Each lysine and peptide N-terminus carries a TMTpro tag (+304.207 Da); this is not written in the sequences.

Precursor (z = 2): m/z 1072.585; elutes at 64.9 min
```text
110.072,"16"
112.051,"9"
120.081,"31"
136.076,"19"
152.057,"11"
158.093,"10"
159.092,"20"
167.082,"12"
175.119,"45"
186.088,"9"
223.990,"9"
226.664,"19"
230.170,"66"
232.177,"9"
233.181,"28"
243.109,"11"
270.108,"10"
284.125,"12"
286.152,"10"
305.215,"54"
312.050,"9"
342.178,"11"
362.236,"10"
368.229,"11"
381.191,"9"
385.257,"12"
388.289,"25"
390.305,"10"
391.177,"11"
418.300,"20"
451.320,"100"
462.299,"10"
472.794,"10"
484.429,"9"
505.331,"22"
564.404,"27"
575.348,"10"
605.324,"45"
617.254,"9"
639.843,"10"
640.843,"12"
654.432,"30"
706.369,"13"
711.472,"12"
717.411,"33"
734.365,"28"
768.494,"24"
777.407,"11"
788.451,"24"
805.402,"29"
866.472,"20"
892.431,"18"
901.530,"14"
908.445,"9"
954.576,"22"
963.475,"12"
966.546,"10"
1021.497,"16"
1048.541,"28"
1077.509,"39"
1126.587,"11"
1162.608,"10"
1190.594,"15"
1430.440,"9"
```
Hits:
* GQDEASAGGIWGFIK: 99%
Mods: only the fixed ones; Formula: C85[13C]14H152N20[15N]4O28; Monoisotopic mass: 2143.1559 Da; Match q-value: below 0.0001; From protein: Protein PRRC1 (PRRC1, Q96M27); Organism: Homo sapiens
Fragment annotation: 451.320 [y1+ +K], 564.404 [y2+ +I], 711.472 [y3+ +F], 768.494 [y4+ +G], 954.576 [y5+ +W], 362.236 [b1+ +G], 605.324 [b3+ +QD], 734.365 [b4+ +E], 805.402 [b5+ +A], 892.431 [b6+ +S], 963.475 [b7+ +A], 1077.509 [b9+ +GG], 1190.594 [b10+ +I], 462.299 [a2+], 706.369 [a4+], 777.407 [a5+], 1162.608 [a10+], 186.088 [internal AGG], 391.177 [internal WGF], 120.081 [imm. F], 159.092 [imm. W], 305.215 [cleaved tag]

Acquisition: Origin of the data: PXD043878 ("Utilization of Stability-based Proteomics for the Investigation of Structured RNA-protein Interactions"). Species sampled: Homo sapiens. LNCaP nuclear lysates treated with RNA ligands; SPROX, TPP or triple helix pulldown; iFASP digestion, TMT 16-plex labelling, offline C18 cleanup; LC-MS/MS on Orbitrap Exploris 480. Sample details: strain: LNCaP; material: nuclear lysate. Digest: trypsin. Mass spectrometer: Orbitrap Exploris 480. Fragmentation method: HCD.